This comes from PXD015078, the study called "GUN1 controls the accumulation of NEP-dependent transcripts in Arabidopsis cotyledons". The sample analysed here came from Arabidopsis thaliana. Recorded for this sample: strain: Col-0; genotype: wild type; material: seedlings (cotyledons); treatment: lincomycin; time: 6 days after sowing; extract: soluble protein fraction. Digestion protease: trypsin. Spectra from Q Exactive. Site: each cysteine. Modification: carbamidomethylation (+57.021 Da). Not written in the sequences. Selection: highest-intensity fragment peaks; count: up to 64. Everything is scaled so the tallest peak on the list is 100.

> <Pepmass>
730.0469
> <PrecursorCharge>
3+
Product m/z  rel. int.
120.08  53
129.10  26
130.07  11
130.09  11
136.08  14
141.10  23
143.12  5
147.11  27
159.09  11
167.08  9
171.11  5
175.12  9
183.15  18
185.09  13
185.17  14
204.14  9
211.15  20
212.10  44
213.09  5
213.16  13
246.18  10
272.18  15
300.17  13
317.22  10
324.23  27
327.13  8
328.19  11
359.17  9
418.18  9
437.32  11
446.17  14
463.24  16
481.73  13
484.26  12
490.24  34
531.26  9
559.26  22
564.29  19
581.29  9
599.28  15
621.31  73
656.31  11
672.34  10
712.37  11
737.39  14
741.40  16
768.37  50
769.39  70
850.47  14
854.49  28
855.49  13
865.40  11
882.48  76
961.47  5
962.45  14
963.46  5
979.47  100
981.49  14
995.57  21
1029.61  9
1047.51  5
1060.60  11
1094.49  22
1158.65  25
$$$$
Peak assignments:
147.11,y1
246.18,y2
463.24,y4
564.29,y5
621.31,y6
768.37,y7
979.47,y9
490.24,y9^2+
1094.49,y10
211.15,b2
324.23,b3
437.32,b4
712.37,b6
769.39,b7
882.48,b8
995.57,b9
129.10,y1-H2O
130.09,y1-NH3
865.40,y8-NH3
961.47,y9-H2O
962.45,y9-NH3
481.73,y9-NH3^2+
183.15,a2
741.40,a7
143.12,int GI-CO
171.11,int GI
185.09,int DP-CO
185.17,int LV-CO
212.10,int PN
213.09,int DP
213.16,int LV
327.13,int DPN
328.19,int LVD
359.17,int PNF
418.18,int TGCV
446.17,int ICDG
484.26,int PIIC
656.31,int PIICDG
120.08,Imm-F
Top hit: LPIICDGILVDPNFGTGCVK
Confidence: 99%
Mods: only the fixed ones
Intensity explained: 74%
Backbone bonds with an ion: 15 of 19
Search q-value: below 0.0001
Observed mass: 2187.119 Da